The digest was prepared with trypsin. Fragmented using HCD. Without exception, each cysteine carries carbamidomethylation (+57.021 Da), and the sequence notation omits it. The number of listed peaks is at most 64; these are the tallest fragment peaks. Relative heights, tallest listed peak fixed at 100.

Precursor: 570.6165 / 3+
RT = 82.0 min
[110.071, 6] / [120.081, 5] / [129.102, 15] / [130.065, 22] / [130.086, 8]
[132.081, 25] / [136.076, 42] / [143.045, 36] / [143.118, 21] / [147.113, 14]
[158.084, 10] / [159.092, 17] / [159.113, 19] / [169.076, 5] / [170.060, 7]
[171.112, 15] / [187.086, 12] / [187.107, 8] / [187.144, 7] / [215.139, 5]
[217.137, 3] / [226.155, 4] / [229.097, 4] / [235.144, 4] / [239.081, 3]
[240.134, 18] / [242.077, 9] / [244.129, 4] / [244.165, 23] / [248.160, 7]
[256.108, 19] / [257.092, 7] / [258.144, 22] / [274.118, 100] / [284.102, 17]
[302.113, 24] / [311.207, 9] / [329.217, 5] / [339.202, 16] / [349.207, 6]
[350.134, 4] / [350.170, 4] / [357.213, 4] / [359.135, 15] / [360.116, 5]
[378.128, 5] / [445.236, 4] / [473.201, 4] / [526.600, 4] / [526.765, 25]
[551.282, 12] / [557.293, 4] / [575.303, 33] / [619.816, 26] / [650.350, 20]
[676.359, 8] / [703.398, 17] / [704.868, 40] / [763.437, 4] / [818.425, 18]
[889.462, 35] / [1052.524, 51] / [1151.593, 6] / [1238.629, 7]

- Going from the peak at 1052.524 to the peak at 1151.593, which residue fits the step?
  For a gap of 99.069, the match is valine (V), with residue mass 99.068.

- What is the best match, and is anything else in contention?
  N(+0.98)WGLSVYADKPETTK
Match probability: 99%

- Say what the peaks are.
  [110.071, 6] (n/a) / [120.081, 5] (n/a) / [129.102, 15] (y1-H2O) / [130.065, 22] (n/a) / [130.086, 8] (y1-NH3)
[132.081, 25] (n/a) / [136.076, 42] (immonium Y) / [143.045, 36] (n/a) / [143.118, 21] (int. GL-CO) / [147.113, 14] (y1)
[158.084, 10] (n/a) / [159.092, 17] (immonium W) / [159.113, 19] (int. SV-CO) / [169.076, 5] (n/a) / [170.060, 7] (n/a)
[171.112, 15] (int. GL) / [187.086, 12] (n/a) / [187.107, 8] (int. SV) / [187.144, 7] (n/a) / [215.139, 5] (n/a)
[217.137, 3] (n/a) / [226.155, 4] (int. KP) / [229.097, 4] (n/a) / [235.144, 4] (n/a) / [239.081, 3] (n/a)
[240.134, 18] (int. GLS-H2O) / [242.077, 9] (n/a) / [244.129, 4] (int. DK) / [244.165, 23] (n/a) / [248.160, 7] (y2)
[256.108, 19] (n/a) / [257.092, 7] (n/a) / [258.144, 22] (int. GLS) / [274.118, 100] (a2) / [284.102, 17] (b2-H2O)
[302.113, 24] (b2) / [311.207, 9] (n/a) / [329.217, 5] (n/a) / [339.202, 16] (n/a) / [349.207, 6] (y3)
[350.134, 4] (int. YAD) / [350.170, 4] (int. SVY) / [357.213, 4] (int. GLSV) / [359.135, 15] (b3) / [360.116, 5] (n/a)
[378.128, 5] (n/a) / [445.236, 4] (y8²⁺) / [473.201, 4] (n/a) / [526.600, 4] (n/a) / [526.765, 25] (y9²⁺)
[551.282, 12] (n/a) / [557.293, 4] (y5-H2O) / [575.303, 33] (y5) / [619.816, 26] (y11²⁺) / [650.350, 20] (n/a)
[676.359, 8] (y12²⁺) / [703.398, 17] (y6) / [704.868, 40] (y13²⁺) / [763.437, 4] (n/a) / [818.425, 18] (y7)
[889.462, 35] (y8) / [1052.524, 51] (y9) / [1151.593, 6] (y10) / [1238.629, 7] (y11)

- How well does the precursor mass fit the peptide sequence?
  Calculated m/z: 570.6175; error: -1.8 ppm.

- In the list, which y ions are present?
  y1, y2, y3, y5, y6, y7, y8, y9, y10, y11, y12 and y13.

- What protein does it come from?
  Alpha-1-acid glycoprotein 1 (ORM1, P02763), residues 139 to 153.

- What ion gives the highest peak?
  You are looking at a2 at m/z 274.118, which corresponds to the first 2 residues (NW), charge 1+, minus CO.